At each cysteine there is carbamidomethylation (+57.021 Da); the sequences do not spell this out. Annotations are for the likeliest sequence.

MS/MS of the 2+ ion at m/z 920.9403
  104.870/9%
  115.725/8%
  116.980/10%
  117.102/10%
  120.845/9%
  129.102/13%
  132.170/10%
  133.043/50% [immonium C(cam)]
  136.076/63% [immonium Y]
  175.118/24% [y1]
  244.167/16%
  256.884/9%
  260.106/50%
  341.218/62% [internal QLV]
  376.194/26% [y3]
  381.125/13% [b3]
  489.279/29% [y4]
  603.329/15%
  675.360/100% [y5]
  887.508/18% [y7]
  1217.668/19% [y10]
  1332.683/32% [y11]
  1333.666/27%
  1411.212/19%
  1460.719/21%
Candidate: YGCGADTTQLVWINSR
Conf.: 0.99
Precursor mass error: +4.7 ppm | Cleavages seen: 8 of 15 | Source protein: Extracellular solute-binding protein (HMPREF9195_01649, A0AA87TEN7) | Measured neutral mass: 1839.866 Da

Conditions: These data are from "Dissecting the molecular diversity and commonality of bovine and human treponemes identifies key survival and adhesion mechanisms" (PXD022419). The sample: organism: Treponema sp. T19; material: cell pellet. Proteins were cut into peptides with trypsin. The instrument in this experiment was Q Exactive.